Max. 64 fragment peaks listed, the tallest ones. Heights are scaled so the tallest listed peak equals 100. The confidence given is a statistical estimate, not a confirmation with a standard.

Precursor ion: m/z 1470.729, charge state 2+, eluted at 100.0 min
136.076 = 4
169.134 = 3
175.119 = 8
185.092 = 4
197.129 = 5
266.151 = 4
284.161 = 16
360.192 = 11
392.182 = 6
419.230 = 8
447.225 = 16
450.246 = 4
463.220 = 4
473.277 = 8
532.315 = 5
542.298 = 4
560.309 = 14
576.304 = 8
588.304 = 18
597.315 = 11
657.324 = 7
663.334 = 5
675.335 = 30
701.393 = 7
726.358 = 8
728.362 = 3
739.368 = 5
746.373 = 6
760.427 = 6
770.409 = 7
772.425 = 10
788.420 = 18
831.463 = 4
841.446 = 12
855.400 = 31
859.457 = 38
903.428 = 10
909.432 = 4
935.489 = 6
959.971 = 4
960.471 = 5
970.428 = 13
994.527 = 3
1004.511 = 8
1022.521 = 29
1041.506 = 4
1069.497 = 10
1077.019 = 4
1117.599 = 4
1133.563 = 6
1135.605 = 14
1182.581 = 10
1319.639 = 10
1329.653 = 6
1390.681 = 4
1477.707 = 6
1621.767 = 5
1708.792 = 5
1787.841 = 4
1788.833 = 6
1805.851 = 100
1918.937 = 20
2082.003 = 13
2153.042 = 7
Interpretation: SPVYLDLAYLPSGSSAHLVDEEFFQR (confidence 0.99)
Mods: none
Matched intensity: 92%
From protein: Microtubule-associated protein 1S (MAP1S, Q66K74)
Residues: 945-970
Neutral mass: 2939.443 Da
Order not shown by the fragments: S1-P2, G13-S14, F24-Q25
Annotated peaks:
mz,ion
136.08,imm. Y
169.13,int(PV-CO)
175.12,y1
185.09,b2
197.13,int(PV)
266.15,b3-H2O
284.16,b3
360.19,int(PVY)
392.18,int(YLD)
419.23,a4
447.23,b4
450.25,y3
463.22,int(DLAY)
473.28,int(PVYL)
532.32,a5
542.30,b5-H2O
560.31,b5
588.30,int(PVYLD)
597.32,y4
657.32,b6-H2O
675.34,b6
701.39,int(PVYLDL)
726.36,y5
760.43,a7
770.41,b7-H2O
788.42,b7
831.46,a8
841.45,b8-H2O
855.40,y6
859.46,b8
903.43,y16^2
959.97,y17^2
960.47,y17^2+i
970.43,y7
994.53,a9
1004.51,b9-H2O
1022.52,b9
1041.51,y18^2
1069.50,y8
1077.02,y19^2
1117.60,b10-H2O
1133.56,y20^2
1135.61,b10
1182.58,y9
1319.64,y10
1390.68,y11
1477.71,y12
1621.77,y14
1708.79,y15
1787.84,y16-H2O
1788.83,y16-NH3
1805.85,y16
1918.94,y17
2082.00,y18
2153.04,y19

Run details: The sample was obtained from Homo sapiens. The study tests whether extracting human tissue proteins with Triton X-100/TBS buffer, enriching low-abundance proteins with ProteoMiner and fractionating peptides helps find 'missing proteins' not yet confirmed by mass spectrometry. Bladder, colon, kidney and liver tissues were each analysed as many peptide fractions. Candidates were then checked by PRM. Sample details: material: bladder tissue; method: LC-MS/MS, Q Exactive HF. The proteins were cleaved with trypsin. Peptide fragmentation: HCD.